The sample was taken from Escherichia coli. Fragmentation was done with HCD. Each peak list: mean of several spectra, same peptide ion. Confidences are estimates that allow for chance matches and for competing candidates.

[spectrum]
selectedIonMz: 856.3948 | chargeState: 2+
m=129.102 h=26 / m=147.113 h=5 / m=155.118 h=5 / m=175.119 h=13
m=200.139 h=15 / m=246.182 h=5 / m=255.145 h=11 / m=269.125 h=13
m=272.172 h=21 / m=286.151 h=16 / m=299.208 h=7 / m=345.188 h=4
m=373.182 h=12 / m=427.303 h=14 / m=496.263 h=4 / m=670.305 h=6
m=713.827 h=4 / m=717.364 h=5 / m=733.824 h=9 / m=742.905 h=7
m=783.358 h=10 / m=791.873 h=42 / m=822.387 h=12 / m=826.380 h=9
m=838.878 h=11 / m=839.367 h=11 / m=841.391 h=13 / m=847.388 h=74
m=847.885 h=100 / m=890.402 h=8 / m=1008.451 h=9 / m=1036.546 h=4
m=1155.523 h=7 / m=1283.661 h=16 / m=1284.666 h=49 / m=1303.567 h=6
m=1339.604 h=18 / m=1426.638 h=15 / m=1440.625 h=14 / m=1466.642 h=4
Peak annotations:
- 175.119: y1
- 255.145: y2-17
- 269.125: b2-17
- 272.172: y2
- 286.151: b2
- 345.188: a3
- 373.182: b3
- 496.263: y4
- 670.305: y11^2+
- 713.827: y12^2+
- 783.358: y13-17^2+
- 791.873: y13^2+
- 822.387: y6
- 847.388: precursor-18^2+
- 847.885: precursor-17^2+
- 890.402: b8
- 1008.451: y8
- 1155.523: y9
- 1303.567: b11
- 1339.604: y11
- 1426.638: y12
- 1440.625: b12
Proposed peptide: ERSPSFGEYYSHPR, secure, 99%
Intensity explained: 66%
Bonds covered: 10 of 13
Protein: Catalase HPII (katE, P21179)
Location: 496-509
Order taken from the database: P4-S5, G7-E8